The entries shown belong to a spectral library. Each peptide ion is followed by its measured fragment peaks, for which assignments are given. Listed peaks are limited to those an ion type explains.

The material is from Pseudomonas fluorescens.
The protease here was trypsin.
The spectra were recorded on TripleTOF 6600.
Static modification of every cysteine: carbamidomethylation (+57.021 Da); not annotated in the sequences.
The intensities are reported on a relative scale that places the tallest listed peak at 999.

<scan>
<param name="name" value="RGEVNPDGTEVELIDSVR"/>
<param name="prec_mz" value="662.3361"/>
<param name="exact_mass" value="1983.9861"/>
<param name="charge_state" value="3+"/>
<mz>831.455 589.330 556.282 702.413 476.244 930.524 768.363 1396.670 1509.760 1283.590 926.423 1059.564 825.385 908.425 1037.460 361.219 175.121 1154.541 1027.481 519.232 539.258 1041.550 86.097 689.827 442.239 812.896 1055.473 459.206 102.054 633.284 1217.627 213.086 343.175</mz>
<intensity>999 734 542 532 506 371 178 171 167 162 145 143 109 94 67 63 55 43 37 33 33 32 32 29 29 29 26 23 23 23 23 20 18</intensity>
<label>"y7" "y5" "b5" "y6" "y4" "y8" "b7" "b13" "b14" "b12" "b9" "y9" "b8" "b9-H2O" "b10-H2O" "y3" "y1" "b11" "a10" "b10-H2O²⁺" "b5-NH3" "y9-H2O" "imm(L/I)" "b13-H2O²⁺" "b4" "b15²⁺" "b10" "int(TEVE)" "imm(E)" "b12-H2O²⁺" "y11" "int(PD)" "b3"</label>
</scan>
Assignment confidence: confident, 99%